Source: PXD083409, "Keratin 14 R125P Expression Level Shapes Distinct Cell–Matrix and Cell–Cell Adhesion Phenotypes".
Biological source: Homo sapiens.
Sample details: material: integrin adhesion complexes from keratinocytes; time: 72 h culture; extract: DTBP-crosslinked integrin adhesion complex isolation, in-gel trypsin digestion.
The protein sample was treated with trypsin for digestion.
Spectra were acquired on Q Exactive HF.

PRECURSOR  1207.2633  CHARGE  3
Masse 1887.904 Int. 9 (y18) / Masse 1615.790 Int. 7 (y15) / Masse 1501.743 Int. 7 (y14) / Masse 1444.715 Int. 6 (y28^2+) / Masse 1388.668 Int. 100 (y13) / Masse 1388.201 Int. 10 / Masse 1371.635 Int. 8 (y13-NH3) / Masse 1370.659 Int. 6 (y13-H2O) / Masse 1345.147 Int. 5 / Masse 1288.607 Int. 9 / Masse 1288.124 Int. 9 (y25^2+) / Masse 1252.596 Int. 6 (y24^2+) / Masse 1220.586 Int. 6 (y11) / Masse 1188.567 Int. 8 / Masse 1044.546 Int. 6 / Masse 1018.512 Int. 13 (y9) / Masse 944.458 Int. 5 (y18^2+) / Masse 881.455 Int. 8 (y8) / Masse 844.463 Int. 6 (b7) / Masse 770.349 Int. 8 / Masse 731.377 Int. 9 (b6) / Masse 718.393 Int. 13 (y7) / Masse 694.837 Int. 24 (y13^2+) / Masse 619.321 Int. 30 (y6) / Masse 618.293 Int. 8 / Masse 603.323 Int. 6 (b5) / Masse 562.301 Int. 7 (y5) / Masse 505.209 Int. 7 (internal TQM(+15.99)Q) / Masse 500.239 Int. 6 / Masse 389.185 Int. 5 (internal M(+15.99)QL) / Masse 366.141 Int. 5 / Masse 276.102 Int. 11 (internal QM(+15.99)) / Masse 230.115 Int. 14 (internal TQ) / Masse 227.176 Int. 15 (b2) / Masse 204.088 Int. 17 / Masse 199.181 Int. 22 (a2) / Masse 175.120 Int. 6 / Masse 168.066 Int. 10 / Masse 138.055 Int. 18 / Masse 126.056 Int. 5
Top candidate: LITQM(+15.99)QLSLAESEASLGNTNIPASDHYVGPNGFK as its M+1 isotope
Posterior probability: 0.30
Precursor neutral mass: 3618.768 Da (M+1 peak)